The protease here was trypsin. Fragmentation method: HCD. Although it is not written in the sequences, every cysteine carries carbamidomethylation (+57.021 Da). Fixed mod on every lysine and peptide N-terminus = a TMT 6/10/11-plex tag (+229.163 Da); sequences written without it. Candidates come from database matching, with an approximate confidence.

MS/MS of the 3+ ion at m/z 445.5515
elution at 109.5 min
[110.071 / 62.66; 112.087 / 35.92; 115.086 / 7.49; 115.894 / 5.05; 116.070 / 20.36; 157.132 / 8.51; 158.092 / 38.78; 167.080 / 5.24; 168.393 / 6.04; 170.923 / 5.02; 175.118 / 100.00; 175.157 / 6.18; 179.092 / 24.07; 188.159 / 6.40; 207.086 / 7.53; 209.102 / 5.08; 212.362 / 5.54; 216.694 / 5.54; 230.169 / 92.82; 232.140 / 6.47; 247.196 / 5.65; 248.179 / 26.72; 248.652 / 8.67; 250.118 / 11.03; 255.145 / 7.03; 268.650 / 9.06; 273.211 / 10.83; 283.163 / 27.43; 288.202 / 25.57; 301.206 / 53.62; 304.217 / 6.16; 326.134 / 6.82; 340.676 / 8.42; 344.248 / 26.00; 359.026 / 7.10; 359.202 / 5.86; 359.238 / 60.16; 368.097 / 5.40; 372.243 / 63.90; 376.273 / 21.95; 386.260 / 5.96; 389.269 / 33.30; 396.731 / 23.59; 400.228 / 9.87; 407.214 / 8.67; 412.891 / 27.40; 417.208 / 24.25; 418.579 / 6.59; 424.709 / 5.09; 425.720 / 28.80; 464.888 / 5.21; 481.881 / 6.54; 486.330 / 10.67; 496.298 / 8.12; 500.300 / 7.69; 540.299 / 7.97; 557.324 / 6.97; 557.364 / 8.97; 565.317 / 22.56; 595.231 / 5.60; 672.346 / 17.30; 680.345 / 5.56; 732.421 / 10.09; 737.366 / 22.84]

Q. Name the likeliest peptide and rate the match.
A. AAQGDS(+79.97)HALR
Probability correct: 0.99
Close rivals: nothing close

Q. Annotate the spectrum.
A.
110.071 → imm. H
112.087 → imm. R-NH3
158.092 → y_1-NH3+
175.118 → y_1+
209.102 → internal HA
230.169 → tag ion
248.652 → y_4++
273.211 → a_1+
283.163 → y_5-H3PO4++
288.202 → y_2+
301.206 → b_1+
340.676 → y_6-H3PO4++
344.248 → a_2+
359.238 → y_3+
372.243 → b_2+
412.891 → parent-H3PO4+++
496.298 → y_4+
500.300 → b_3+
540.299 → b_4-NH3+
557.324 → b_4+
565.317 → y_5-H3PO4+
672.346 → b_5+
680.345 → y_6-H3PO4+
737.366 → y_7-H3PO4+

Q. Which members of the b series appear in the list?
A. b1, b2, b3, b4 and b5.

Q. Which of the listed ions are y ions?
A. y1, y2, y3 and y4.

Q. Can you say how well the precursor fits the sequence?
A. The calculated m/z equals 445.5520; accordingly, the error equals -1.2 ppm.

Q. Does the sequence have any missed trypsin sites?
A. No.